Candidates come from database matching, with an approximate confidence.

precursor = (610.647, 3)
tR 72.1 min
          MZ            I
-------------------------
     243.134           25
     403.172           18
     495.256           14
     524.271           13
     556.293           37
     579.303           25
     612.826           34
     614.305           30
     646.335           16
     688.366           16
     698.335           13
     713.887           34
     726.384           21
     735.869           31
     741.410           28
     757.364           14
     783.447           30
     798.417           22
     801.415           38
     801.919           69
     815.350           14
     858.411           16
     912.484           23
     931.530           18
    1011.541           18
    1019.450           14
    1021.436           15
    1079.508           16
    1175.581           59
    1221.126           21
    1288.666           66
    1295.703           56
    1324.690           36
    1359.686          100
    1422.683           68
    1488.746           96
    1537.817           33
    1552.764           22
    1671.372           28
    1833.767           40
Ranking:
1) EVLEALGEVM[Oxidation]VSRPRE (prob. 0.90)
Modified residues: oxidation on M10
Formula: C77H132N22O27S
Calculated monoisotopic mass: 1828.9353 Da
Matched intensity: 44%
Bonds covered: 6 of 15
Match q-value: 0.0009
Protein match: ATP-binding cassette sub-family F member 1 (ABCF1, Q8NE71)
Protein positions: 830-845
Observed mass: 1828.919 Da
Explained peaks: {"y12": 1359.686, "y13": 1488.746, "y14^2+ iso1": 801.919, "y11": 1288.666, "y10": 1175.581, "y12-CH4SO": 1295.703, "y14^2+": 801.415, "y13-H2O^2+": 735.869, "y6-NH3": 726.384, "y8^2+": 495.256, "b5-H2O": 524.271}

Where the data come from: The sample under study is from Homo sapiens. Conditions of this sample: material: esophageal biopsy. Proteins were subjected to digestion with trypsin. Instrument: timsTOF Pro 2.